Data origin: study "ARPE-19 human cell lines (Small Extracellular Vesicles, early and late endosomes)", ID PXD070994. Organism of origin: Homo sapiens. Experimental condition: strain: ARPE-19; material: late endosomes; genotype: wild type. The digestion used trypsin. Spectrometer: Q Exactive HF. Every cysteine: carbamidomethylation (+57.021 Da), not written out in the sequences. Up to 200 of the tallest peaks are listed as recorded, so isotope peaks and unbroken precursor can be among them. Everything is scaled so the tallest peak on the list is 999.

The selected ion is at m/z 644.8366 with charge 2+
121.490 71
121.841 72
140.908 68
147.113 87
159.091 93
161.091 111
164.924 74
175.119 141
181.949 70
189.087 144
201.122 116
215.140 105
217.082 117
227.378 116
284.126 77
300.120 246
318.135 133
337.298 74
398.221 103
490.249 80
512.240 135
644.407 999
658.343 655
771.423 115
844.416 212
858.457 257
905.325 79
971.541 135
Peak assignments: 147.11 is y1; 490.25 is y4; 658.34 is y6; 771.42 is y7; 858.46 is y8; 971.54 is y9; 189.09 is b2; 300.12 is b3-18; 161.09 is a2; 201.12 is internal-IS; 217.08 is internal-SE; 284.13 is internal-PAD
Best match: TSEISIPADLDK
How sure: high, 99%
Modifications: none
Monoisotopic mass: 1287.6558 Da
Precursor mass error: +2.2 ppm
Bonds covered: 7 of 11
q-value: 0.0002
Organism: Homo sapiens
Measured neutral mass: 1287.659 Da
Stretches of unproven order: T1-S2, P7-A8, D9-D11